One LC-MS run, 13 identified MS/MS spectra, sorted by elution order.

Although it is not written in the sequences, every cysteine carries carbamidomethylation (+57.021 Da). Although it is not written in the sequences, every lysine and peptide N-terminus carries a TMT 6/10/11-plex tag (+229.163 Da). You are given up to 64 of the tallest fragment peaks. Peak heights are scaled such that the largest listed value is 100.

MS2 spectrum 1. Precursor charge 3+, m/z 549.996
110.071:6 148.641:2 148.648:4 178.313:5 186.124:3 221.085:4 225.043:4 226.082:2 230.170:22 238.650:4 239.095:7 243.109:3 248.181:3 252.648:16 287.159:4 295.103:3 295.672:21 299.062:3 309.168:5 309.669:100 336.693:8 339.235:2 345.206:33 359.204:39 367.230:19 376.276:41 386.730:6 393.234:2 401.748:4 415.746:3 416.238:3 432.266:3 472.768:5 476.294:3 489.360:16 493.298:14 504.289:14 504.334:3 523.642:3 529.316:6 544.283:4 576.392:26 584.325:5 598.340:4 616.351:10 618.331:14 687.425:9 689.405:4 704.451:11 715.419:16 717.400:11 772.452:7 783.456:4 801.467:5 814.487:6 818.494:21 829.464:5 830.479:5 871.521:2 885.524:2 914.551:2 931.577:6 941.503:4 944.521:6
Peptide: HHNVINQSIK, very high
Formula: C67[13C]8H124N20[15N]2O19; Calculated monoisotopic mass: 1646.9622 Da; Intensity explained: 64%; Species: Arabidopsis thaliana
Interpreted peaks: 376.28 y1, 489.36 y2, 576.39 y3, 704.45 y4, 818.49 y5, 931.58 y6, 367.23 b1, 504.29 b2, 252.65 b2²⁺, 618.33 b3, 309.67 b3²⁺, 717.40 b4, 359.20 b4²⁺, 830.48 b5, 415.75 b5²⁺, 944.52 b6, 472.77 b6²⁺, 687.43 y4-NH3, 801.47 y5-NH3, 914.55 y6-NH3, 339.24 a1, 476.29 a2, 689.41 a4, 243.11 internal-NQ, 110.07 Imm-H, 230.17 intact tag

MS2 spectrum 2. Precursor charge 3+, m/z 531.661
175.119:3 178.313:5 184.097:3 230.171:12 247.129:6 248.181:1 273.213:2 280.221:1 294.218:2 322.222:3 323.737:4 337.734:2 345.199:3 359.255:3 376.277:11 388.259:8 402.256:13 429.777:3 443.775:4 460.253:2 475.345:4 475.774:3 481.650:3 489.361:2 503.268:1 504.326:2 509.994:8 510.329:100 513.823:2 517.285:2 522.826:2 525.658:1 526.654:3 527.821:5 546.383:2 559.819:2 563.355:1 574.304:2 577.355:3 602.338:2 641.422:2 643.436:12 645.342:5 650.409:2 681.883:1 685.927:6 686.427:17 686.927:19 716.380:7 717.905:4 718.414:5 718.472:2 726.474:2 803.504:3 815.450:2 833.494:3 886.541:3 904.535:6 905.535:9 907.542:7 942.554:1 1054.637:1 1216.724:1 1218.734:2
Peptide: KSEM[Oxidation]PAVK, very high
Formula: C62[13C]12H128N13[15N]3O19S; Calculated monoisotopic mass: 1591.9576 Da; Intensity explained: 49%
Interpreted peaks: 376.28 y1, 475.35 y2, 546.38 y3, 643.44 y4, 322.22 y4²⁺, 294.22 b1²⁺, 337.73 b2²⁺, 803.50 b3, 402.26 b3²⁺, 475.77 b4²⁺, 559.82 b6²⁺, 726.47 y5-CH4SO, 942.55 y7-CH4SO, 886.54 b4-CH4SO, 1054.64 b6-CH4SO, 510.33 precursor-CH4SO³⁺, 525.66 precursor-H2O³⁺, 230.17 intact tag

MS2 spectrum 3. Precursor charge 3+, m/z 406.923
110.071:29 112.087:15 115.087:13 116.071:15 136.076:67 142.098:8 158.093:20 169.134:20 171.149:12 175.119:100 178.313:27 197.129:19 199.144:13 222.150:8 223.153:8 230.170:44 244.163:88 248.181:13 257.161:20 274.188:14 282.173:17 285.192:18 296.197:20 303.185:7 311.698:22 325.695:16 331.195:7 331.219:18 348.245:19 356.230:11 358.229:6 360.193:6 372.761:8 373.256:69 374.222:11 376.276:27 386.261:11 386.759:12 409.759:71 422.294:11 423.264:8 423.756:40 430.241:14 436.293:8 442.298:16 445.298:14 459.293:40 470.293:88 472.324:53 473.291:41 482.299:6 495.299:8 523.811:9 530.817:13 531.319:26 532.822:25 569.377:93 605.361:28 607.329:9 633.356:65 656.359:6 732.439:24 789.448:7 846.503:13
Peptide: TRYPVVVR, very high
Formula: C53[13C]4H96N15[15N]O13; Calculated monoisotopic mass: 1217.7447 Da; Intensity explained: 64%
Interpreted peaks: 175.12 y1, 274.19 y2, 373.26 y3, 472.32 y4, 569.38 y5, 285.19 y5²⁺, 732.44 y6, 331.22 b1, 244.16 b2²⁺, 325.70 b3²⁺, 374.22 b4²⁺, 846.50 b5, 423.76 b5²⁺, 473.29 b6²⁺, 158.09 y1-NH3, 257.16 y2-NH3, 356.23 y3-NH3, 470.29 b2-NH3, 633.36 b3-NH3, 169.13 internal-PV-CO, 171.15 internal-VV-CO, 197.13 internal-PV, 199.14 internal-VV, 296.20 internal-PVV, 360.19 internal-YPV, 112.09 Imm-R-NH3, 136.08 Imm-Y, 230.17 intact tag

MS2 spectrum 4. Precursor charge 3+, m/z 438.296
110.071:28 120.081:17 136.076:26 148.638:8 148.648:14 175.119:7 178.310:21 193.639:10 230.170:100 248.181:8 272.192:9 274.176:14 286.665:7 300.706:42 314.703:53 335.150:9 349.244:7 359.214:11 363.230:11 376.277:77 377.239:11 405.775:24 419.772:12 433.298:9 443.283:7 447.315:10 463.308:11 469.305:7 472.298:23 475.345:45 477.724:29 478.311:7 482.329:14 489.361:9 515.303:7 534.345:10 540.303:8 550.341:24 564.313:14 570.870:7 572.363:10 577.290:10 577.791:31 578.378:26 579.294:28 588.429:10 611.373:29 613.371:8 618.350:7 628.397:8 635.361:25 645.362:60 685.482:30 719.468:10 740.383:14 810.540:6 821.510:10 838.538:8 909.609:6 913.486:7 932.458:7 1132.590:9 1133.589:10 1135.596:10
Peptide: RIEPLVK, very high
Formula: C55[13C]8H111N13[15N]2O14; Calculated monoisotopic mass: 1311.8644 Da; Intensity explained: 38%
Interpreted peaks: 376.28 y1, 475.35 y2, 588.43 y3, 685.48 y4, 193.64 b1²⁺, 628.40 b3, 314.70 b3²⁺, 363.23 b4²⁺, 838.54 b5, 419.77 b5²⁺, 469.31 b6²⁺, 482.33 b2-NH3, 611.37 b3-NH3, 821.51 b5-NH3, 810.54 a5, 230.17 intact tag

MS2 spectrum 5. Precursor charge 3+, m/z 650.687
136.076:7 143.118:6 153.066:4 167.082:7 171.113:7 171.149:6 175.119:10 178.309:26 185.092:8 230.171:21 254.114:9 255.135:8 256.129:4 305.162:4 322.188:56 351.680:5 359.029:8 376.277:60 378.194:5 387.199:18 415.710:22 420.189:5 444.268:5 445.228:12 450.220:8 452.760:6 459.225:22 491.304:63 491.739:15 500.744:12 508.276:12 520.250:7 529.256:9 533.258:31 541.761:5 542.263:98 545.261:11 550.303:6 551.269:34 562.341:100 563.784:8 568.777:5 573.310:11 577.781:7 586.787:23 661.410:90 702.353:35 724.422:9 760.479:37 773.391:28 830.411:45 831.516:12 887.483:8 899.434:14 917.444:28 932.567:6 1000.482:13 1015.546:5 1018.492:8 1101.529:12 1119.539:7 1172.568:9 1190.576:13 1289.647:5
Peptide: DVEEAGSTTAVVADK, very high
Formula: C77[13C]8H142N18[15N]2O31; Calculated monoisotopic mass: 1949.0359 Da; Intensity explained: 53%
Interpreted peaks: 376.28 y1, 491.30 y2, 562.34 y3, 661.41 y4, 760.48 y5, 831.52 y6, 932.57 y7, 444.27 b2, 573.31 b3, 702.35 b4, 773.39 b5, 830.41 b6, 917.44 b7, 1018.49 b8, 1119.54 b9, 1190.58 b10, 1289.65 b11, 899.43 b7-H2O, 1000.48 b8-H2O, 1101.53 b9-H2O, 1172.57 b10-H2O, 143.12 internal-AV-CO, 171.11 internal-AV, 230.17 intact tag

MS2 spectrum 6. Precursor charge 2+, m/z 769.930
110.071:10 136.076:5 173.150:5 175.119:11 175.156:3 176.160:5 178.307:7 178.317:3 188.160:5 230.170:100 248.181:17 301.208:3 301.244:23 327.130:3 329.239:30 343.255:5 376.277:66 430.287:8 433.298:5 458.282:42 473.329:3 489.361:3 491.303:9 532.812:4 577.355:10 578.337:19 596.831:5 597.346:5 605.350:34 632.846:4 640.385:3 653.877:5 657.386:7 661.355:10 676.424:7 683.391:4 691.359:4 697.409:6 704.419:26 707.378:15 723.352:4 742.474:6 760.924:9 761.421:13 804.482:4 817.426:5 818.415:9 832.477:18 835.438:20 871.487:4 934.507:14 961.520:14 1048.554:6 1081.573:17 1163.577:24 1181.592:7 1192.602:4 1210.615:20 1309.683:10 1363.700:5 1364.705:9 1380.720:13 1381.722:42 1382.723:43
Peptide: VEFVQESDK, very high
Formula: C63[13C]8H113N13[15N]2O22; Calculated monoisotopic mass: 1537.8394 Da; Intensity explained: 66%
Interpreted peaks: 376.28 y1, 491.30 y2, 578.34 y3, 707.38 y4, 835.44 y5, 934.51 y6, 1081.57 y7, 1210.62 y8, 329.24 b1, 458.28 b2, 605.35 b3, 704.42 b4, 832.48 b5, 961.52 b6, 1048.55 b7, 1163.58 b8, 817.43 y5-H2O, 818.42 y5-NH3, 1192.60 y8-H2O, 301.24 a1, 430.29 a2, 577.36 a3, 676.42 a4, 804.48 a5, 760.92 precursor-H2O²⁺, 761.42 precursor-NH3²⁺, 230.17 intact tag

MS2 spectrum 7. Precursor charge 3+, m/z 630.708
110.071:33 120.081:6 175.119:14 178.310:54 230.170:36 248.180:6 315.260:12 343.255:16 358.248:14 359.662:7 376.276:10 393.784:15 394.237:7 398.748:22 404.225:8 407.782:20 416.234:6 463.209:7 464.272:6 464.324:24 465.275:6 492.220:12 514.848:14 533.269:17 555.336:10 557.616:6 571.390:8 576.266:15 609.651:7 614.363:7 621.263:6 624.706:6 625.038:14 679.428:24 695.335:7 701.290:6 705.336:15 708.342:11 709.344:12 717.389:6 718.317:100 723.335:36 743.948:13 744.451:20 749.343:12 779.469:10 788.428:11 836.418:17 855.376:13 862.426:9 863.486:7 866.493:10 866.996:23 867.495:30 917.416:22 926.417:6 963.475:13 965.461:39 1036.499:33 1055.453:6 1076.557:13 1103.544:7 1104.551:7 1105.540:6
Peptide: KQVLTLTDEAASR, very high
Formula: C76[13C]8H146N20[15N]2O26; Calculated monoisotopic mass: 1889.0988 Da; Intensity explained: 29%
Interpreted peaks: 175.12 y1, 404.23 y4, 533.27 y5, 749.34 y7, 862.43 y8, 963.48 y9, 1076.56 y10, 358.25 b2²⁺, 407.78 b3²⁺, 464.32 b4²⁺, 514.85 b5²⁺, 571.39 b6²⁺, 679.43 b8²⁺, 743.95 b9²⁺, 779.47 b10²⁺, 624.71 precursor-H2O³⁺, 625.04 precursor-NH3³⁺, 230.17 intact tag, 744.45 b9²⁺ M+1

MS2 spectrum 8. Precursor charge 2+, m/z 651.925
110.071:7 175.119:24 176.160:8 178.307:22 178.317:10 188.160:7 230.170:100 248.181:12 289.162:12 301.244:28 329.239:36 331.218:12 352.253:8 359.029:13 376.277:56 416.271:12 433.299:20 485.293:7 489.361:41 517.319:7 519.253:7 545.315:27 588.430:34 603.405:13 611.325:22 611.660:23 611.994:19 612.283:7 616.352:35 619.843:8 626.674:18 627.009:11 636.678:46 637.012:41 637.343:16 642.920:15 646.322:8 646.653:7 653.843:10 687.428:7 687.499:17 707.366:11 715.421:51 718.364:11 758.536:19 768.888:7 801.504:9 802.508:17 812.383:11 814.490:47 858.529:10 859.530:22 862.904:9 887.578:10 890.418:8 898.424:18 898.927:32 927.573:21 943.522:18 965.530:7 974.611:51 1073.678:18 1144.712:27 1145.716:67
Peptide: VSEAVVLK, very high
Formula: C54[13C]8H109N11[15N]2O16; Calculated monoisotopic mass: 1301.8324 Da; Intensity explained: 46%
Interpreted peaks: 376.28 y1, 489.36 y2, 588.43 y3, 687.50 y4, 758.54 y5, 887.58 y6, 974.61 y7, 329.24 b1, 416.27 b2, 545.32 b3, 616.35 b4, 715.42 b5, 814.49 b6, 927.57 b7, 301.24 a1, 517.32 a3, 687.43 a5, 642.92 precursor-H2O²⁺, 230.17 intact tag

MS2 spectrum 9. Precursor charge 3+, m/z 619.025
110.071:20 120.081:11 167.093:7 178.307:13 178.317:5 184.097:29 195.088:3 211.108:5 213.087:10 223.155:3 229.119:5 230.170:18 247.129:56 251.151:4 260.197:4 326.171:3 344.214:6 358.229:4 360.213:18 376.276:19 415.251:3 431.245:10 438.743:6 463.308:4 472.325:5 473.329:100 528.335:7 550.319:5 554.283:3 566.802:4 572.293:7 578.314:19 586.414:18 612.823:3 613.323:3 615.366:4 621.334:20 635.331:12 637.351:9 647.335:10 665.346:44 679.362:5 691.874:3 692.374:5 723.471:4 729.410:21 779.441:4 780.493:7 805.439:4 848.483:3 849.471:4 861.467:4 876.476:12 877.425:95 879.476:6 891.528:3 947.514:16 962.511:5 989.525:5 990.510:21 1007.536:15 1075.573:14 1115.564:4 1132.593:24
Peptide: QGISNFAQGHLPK, very high
Formula: C78[13C]8H137N21[15N]2O22; Calculated monoisotopic mass: 1854.0518 Da; Intensity explained: 40%
Interpreted peaks: 376.28 y1, 473.33 y2, 586.41 y3, 723.47 y4, 780.49 y5, 358.23 b1, 415.25 b2, 528.34 b3, 615.37 b4, 729.41 b5, 876.48 b6, 947.51 b7, 1075.57 b8, 1132.59 b9, 635.33 b10²⁺, 691.87 b11²⁺, 891.53 y6-NH3, 1115.56 b9-NH3, 848.48 a6, 110.07 Imm-H, 120.08 Imm-F, 230.17 intact tag, 692.37 b11²⁺ M+1

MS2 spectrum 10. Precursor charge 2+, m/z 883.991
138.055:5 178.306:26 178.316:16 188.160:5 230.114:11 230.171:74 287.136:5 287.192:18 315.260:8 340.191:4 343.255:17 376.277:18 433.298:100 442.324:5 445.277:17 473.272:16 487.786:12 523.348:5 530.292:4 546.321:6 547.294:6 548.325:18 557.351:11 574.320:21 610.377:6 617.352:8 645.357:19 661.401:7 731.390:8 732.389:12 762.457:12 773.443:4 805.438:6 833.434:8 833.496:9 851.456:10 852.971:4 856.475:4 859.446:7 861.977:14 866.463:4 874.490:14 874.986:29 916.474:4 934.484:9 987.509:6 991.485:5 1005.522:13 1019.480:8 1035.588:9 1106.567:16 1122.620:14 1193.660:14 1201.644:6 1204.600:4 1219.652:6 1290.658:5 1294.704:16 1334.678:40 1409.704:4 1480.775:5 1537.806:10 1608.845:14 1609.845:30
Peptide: GWTASTTATIDGK, very high
Formula: C72[13C]8H129N17[15N]2O25; Calculated monoisotopic mass: 1765.9616 Da; Intensity explained: 63%
Interpreted peaks: 376.28 y1, 433.30 y2, 548.33 y3, 762.46 y5, 833.50 y6, 1035.59 y8, 1122.62 y9, 1193.66 y10, 1294.70 y11, 1480.78 y12, 287.19 b1, 473.27 b2, 574.32 b3, 645.36 b4, 732.39 b5, 833.43 b6, 934.48 b7, 1005.52 b8, 1106.57 b9, 1219.65 b10, 1334.68 b11, 916.47 b7-H2O, 987.51 b8-H2O, 1201.64 b10-H2O, 445.28 a2, 546.32 a3, 805.44 a6, 874.99 precursor-H2O²⁺, 230.17 intact tag

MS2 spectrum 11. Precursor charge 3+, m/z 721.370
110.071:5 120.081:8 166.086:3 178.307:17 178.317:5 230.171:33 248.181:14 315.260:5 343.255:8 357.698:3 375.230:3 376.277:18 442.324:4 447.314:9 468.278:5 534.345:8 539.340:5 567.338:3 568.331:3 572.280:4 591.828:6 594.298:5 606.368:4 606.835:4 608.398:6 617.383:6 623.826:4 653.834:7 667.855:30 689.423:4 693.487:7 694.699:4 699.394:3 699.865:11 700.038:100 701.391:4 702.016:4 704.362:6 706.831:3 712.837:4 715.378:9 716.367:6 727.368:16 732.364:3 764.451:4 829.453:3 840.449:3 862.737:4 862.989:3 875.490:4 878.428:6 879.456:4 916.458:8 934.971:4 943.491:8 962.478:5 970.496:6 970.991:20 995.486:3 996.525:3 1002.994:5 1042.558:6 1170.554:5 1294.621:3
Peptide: INQDTDRDFFM[Oxidation]SAK, high
Formula: C88[13C]8H150N22[15N]2O30S; Calculated monoisotopic mass: 2161.0879 Da; Intensity explained: 44%
Interpreted peaks: 376.28 y1, 447.31 y2, 534.35 y3, 623.83 y8²⁺, 343.26 b1, 916.46 b6, 594.30 b8²⁺, 617.38 y4-CH4SO, 764.45 y5-CH4SO, 591.83 y8-CH4SO²⁺, 568.33 b3-NH3, 1170.55 b8-NH3, 732.36 b10-H2O²⁺, 315.26 a1, 700.04 precursor-CH4SO³⁺, 120.08 Imm-F, 230.17 intact tag

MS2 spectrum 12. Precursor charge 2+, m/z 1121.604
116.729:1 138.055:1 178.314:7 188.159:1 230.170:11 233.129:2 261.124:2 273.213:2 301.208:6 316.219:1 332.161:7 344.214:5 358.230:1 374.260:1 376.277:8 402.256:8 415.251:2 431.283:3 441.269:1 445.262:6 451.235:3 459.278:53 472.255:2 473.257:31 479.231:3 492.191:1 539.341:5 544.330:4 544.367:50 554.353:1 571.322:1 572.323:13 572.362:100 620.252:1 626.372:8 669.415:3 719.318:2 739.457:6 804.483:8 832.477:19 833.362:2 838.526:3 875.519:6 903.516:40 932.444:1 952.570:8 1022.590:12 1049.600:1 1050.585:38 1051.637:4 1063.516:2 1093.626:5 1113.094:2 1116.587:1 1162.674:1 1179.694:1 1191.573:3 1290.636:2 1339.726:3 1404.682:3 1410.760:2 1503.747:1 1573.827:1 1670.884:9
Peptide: NEVPYACQVNVLSYK, very high
Formula: C95[13C]8H162N22[15N]2O29S; Calculated monoisotopic mass: 2241.1869 Da; Intensity explained: 28%
Interpreted peaks: 376.28 y1, 539.34 y2, 626.37 y3, 739.46 y4, 838.53 y5, 952.57 y6, 1051.64 y7, 1179.69 y8, 1339.73 y9, 1410.76 y10, 1573.83 y11, 1670.88 y12, 344.21 b1, 473.26 b2, 572.32 b3, 1063.52 b7, 1191.57 b8, 1290.64 b9, 1404.68 b10, 1503.75 b11, 1162.67 y8-NH3, 316.22 a1, 445.26 a2, 544.33 a3, 1113.09 precursor-NH3²⁺, 332.16 internal-PYA, 492.19 internal-PYAC, 620.25 internal-PYACQ, 719.32 internal-PYACQV, 230.17 intact tag

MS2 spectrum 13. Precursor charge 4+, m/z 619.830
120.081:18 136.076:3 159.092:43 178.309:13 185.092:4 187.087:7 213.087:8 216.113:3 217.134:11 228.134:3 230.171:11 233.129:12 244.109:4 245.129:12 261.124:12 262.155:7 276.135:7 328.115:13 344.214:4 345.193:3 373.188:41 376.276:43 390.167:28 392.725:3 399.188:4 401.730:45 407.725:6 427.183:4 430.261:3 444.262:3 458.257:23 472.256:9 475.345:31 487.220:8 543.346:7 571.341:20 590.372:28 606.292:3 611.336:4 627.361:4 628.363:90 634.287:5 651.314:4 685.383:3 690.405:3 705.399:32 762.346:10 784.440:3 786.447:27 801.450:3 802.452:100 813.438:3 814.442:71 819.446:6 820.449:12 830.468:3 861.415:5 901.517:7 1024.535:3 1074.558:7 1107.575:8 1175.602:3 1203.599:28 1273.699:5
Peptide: NNLGWPYEPFQVPDDVK, very high
Formula: C110[13C]8H172N24[15N]2O32; Calculated monoisotopic mass: 2475.2840 Da; Intensity explained: 89%
Interpreted peaks: 376.28 y1, 475.35 y2, 590.37 y3, 705.40 y4, 802.45 y5, 401.73 y5²⁺, 901.52 y6, 1273.70 y9, 344.21 b1, 458.26 b2, 571.34 b3, 628.36 b4, 814.44 b5, 1074.56 b7, 1203.60 b8, 784.44 y5-H2O, 392.73 y5-H2O²⁺, 611.34 b4-NH3, 430.26 a2, 543.35 a3, 786.45 a5, 1175.60 a8, 185.09 internal-PD-CO, 213.09 internal-PD, 216.11 internal-GW-CO, 217.13 internal-PF-CO, 228.13 internal-NL, 233.13 internal-PY-CO, 244.11 internal-GW, 245.13 internal-PF, 261.12 internal-PY, 276.14 internal-FQ, 328.12 internal-PDD, 373.19 internal-PFQ, 390.17 internal-PYE, 427.18 internal-VPDD, 472.26 internal-PFQV, 487.22 internal-PYEP, 634.29 internal-PYEPF, 762.35 internal-PYEPFQ, 120.08 Imm-F, 136.08 Imm-Y, 159.09 Imm-W, 230.17 intact tag

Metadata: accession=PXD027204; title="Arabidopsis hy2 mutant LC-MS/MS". The sample comes from Arabidopsis thaliana. Sample conditions: strain: Col-4; material: seedlings; genotype: wild type; medium: half-strength Murashige and Skoog, 1% sucrose, agar; fraction: 5. Proteins were proteolysed with trypsin. Setup: Orbitrap Fusion Lumos, HCD.